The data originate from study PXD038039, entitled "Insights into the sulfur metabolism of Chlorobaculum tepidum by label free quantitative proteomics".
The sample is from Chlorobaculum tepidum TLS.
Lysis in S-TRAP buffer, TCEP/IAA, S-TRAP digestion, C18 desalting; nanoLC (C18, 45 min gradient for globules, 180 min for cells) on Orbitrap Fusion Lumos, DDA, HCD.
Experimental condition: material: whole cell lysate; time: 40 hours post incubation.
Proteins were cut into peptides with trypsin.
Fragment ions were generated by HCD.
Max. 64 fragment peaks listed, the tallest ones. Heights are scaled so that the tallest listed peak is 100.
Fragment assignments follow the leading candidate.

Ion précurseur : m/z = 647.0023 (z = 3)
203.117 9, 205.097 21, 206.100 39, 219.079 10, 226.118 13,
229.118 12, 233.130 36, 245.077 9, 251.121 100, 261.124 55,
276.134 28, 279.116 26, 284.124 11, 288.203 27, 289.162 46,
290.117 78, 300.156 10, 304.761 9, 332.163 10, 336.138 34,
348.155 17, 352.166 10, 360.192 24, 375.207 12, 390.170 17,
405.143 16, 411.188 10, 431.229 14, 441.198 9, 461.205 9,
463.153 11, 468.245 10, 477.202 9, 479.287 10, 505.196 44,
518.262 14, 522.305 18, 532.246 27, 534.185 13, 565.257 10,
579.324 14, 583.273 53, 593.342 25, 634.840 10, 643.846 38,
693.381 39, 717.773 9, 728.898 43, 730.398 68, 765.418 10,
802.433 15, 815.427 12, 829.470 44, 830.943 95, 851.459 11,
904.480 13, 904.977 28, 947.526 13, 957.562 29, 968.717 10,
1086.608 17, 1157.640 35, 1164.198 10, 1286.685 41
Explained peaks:
522.305: y4+
593.342: y5+
730.398: y6+
829.470: y7+
957.562: y8+
479.287: y8++
1086.608: y9+
1157.640: y10+
579.324: y10++
1286.685: y11+
643.846: y11++
693.381: y12++
728.898: y13++
802.433: y14++
830.943: y15++
904.480: y16++
279.116: b2+
336.138: b3+
634.840: y11-H2O++
251.121: a2+
205.097: FG internal
229.118: VE internal
276.134: GFA internal
300.156: AVE internal
352.166: FGF internal
904.977: y16++ isotope
Leading candidate: MFGFAVEAEKVHAALYR
Chance of being right: 0.99
Mods: none
Calculated monoisotopic mass: 1937.9822 Da
Share of listed intensity explained: 53%
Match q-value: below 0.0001
Protein match: Rubrerythrin (CT1327, Q8KCT4)
Position in protein: 101-117
Taxon: Chlorobaculum tepidum
Precursor neutral mass: 1937.985 Da
Residues whose order the peaks leave open: A14-R17